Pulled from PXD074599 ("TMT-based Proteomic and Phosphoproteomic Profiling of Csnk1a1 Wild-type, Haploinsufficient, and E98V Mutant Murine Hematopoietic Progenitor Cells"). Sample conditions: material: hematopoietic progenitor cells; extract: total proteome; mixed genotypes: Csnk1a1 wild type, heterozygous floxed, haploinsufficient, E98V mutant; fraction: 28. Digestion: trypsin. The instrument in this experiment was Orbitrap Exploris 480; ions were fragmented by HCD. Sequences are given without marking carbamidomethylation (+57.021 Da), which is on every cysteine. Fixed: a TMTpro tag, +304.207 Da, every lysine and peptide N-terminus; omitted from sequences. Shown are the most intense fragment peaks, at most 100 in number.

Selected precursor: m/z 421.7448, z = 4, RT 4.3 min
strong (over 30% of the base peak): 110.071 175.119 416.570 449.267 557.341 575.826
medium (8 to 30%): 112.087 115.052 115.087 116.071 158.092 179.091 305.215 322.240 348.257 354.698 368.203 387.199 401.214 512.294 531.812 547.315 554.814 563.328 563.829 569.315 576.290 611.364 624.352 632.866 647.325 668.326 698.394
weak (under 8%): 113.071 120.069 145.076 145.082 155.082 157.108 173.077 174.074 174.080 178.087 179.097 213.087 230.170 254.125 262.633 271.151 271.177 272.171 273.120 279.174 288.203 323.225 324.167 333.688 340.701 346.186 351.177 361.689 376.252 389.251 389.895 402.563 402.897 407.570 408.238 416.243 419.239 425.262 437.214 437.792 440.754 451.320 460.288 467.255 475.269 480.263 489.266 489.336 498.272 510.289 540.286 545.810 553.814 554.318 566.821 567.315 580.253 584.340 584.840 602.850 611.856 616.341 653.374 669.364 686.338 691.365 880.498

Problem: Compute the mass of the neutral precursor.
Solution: Using (m/z − 1.00728) × 4, the mass is 1682.950 Da.

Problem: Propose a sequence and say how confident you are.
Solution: DPGGRPSRPATLR
Conf.: high, 99%
Runners-up: none close

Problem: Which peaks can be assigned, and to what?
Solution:
m/z 112.087: Imm-R-NH3
m/z 157.108: y1-H2O
m/z 158.092: y1-NH3
m/z 175.119: y1
m/z 271.151: internal GGR
m/z 271.177: y2-NH3
m/z 279.174: y5^2
m/z 288.203: y2
m/z 305.215: whole tag
m/z 368.203: internal PGGR
m/z 389.251: y3
m/z 389.895: y11^3
m/z 440.754: y8-NH3^2
m/z 449.267: y8^2
m/z 460.288: y4
m/z 547.315: y10-NH3^2
m/z 557.341: y5
m/z 575.826: y11-NH3^2
m/z 584.340: y11^2
m/z 584.840: y11^2 13C
m/z 624.352: y12-NH3^2
m/z 632.866: y12^2
m/z 880.498: y8-NH3

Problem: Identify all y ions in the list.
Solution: y1, y2, y3, y4, y5, y8, y11 and y12.